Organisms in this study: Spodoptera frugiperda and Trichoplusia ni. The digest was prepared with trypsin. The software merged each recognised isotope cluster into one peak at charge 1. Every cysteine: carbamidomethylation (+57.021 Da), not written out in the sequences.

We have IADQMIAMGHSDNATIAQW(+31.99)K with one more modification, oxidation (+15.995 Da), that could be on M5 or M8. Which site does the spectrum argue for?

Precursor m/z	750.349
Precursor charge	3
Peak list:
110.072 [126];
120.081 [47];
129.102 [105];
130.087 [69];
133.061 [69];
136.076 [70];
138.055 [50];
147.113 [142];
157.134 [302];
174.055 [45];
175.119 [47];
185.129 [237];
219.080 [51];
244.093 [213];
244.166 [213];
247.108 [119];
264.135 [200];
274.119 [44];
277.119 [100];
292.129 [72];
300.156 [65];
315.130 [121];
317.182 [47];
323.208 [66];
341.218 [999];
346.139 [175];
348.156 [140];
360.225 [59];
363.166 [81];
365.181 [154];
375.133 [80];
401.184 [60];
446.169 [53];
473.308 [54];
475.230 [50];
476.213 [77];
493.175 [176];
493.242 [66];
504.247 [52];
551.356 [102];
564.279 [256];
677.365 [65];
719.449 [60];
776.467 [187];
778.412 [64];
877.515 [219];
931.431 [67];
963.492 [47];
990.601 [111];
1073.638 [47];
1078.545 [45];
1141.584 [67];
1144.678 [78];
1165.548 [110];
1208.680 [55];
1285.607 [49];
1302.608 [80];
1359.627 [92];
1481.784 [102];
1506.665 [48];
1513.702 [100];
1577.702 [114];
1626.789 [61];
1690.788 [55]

It is on M8, making the peptide IADQMIAM(+15.99)GHSDNATIAQW(+31.99)K. Evidence: y13 at 1506.665, y14 at 1577.702 and y15 at 1690.788. Fits M8. Does not fit M5.

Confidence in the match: strong
Fragment ions:
110.072 Imm-H
129.102 y1-H2O
130.087 y1-NH3
147.113 y1
157.134 a2
185.129 b2
300.156 b3
315.130 int. ADQ
348.156 y2-NH3
365.181 y2
375.133 int. DQM
446.169 int. ADQM
475.230 y3-H2O
476.213 y3-NH3
493.242 y3
564.279 y4
677.365 y5
778.412 y6
963.492 y8
1165.548 y10
1302.608 y11
1359.627 y12
1506.665 y13
1513.702 y14-CH4SO
1577.702 y14
1626.789 y15-CH4SO
1690.788 y15